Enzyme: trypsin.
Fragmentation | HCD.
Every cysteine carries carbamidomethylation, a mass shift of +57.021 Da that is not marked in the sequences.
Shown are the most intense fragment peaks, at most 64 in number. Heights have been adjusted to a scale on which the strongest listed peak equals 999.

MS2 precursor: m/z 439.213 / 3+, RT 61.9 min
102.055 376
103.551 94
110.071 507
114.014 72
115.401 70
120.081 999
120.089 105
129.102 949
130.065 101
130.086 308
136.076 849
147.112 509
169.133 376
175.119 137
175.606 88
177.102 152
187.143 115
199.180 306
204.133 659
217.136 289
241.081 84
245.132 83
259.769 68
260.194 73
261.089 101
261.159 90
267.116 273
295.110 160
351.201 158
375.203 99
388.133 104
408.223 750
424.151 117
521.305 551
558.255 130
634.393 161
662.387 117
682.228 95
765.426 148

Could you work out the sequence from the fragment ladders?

Taking the precursor at m/z 439.213 with its charge of 3+, we get a neutral mass of 1314.617 Da.

Start at 19.018 (water plus a proton) and follow the y series from the C-terminus:
y1 147.112: +128.094 = K
y2 204.133: +57.021 = G
y3 351.201: +147.068 = F
y4 408.223: +57.022 = G
y5 521.305: +113.082 = L/I
y6 634.393: +113.088 = L/I
Spacing between the final y ion and MH+: 681.23 = a gap, left open

b series, reading in from the N-terminus, initial value a proton (1.007):
b2 295.110: +294.103 = a gap (could be F + M(+15.99), or M + Y, in either order)
b3 424.151: +129.041 = E

Given the precursor mass, the b ion at 424.151 and the y ion at 634.393 break bonds that are 258.09 apart: perhaps E + E

The steps fix {294.103}E{258.09}LLGFGK, where a mass stands for residues that they leave open. Any L could be I.

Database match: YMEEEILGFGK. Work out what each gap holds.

YM weighs 294.104, for the gap of 294.103.
EE weighs 258.085, for the gap of 258.09.
Its calculated mass is 1314.617 Da, and the precursor gives 1314.617.

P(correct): 99%
Explained peaks: y1 at 147.112; y2 at 204.133; y3 at 351.201; y4 at 408.223; y5 at 521.305; y5^2 at 261.159; y6 at 634.393; b2 at 295.110; b3 at 424.151; y1-H2O at 129.102; y1-NH3 at 130.086; a2 at 267.116; int(ME) at 261.089; int(LGFG) at 375.203; int(EEE) at 388.133; E immonium at 102.055; F immonium at 120.081; Y immonium at 136.076